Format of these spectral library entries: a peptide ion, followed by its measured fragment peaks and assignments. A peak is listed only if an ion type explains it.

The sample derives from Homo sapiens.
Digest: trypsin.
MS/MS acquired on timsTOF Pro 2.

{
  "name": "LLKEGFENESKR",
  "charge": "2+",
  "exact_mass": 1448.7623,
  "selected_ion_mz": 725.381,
  "msms": [[390.244, 5, "y3"], [466.307, 18, "b4-H2O"], [541.344, 13, "b5"], [612.300, 100, "y10^2"], [633.335, 20, "y5"], [688.391, 18, "b6"], [762.376, 37, "y6"], [817.447, 6, "b7"], [966.460, 99, "y8"], [1078.486, 7, "y9-NH3"], [1095.507, 68, "y9"], [1223.617, 70, "y10"], [1336.664, 20, "y11"]]
}
How sure: almost certain, 99%

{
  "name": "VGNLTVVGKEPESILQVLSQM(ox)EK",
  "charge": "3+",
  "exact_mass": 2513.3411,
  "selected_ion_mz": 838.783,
  "msms": [[423.193, 12, "y3"], [485.272, 21, "b5"], [546.286, 25, "y9^2"], [566.327, 18, "b6-H2O"], [584.336, 19, "b6"], [638.278, 66, "y5"], [647.336, 21, "b13-NH3^2"], [666.367, 22, "b7-NH3"], [703.373, 12, "b14-H2O^2"], [703.891, 32, "b14-NH3^2"], [751.357, 100, "y6"], [833.101, 21, "precursor-NH3^3"], [850.435, 69, "y7"], [882.492, 23, "b17^2"], [978.488, 65, "y8"], [997.562, 15, "b10"], [1015.541, 14, "y18^2"], [1091.555, 57, "y9"], [1223.687, 30, "b12"], [1536.843, 63, "b15"], [1930.998, 64, "y17"], [2074.126, 19, "b20-H2O"], [2131.139, 47, "y19"]]
}
How sure: almost certain, 99%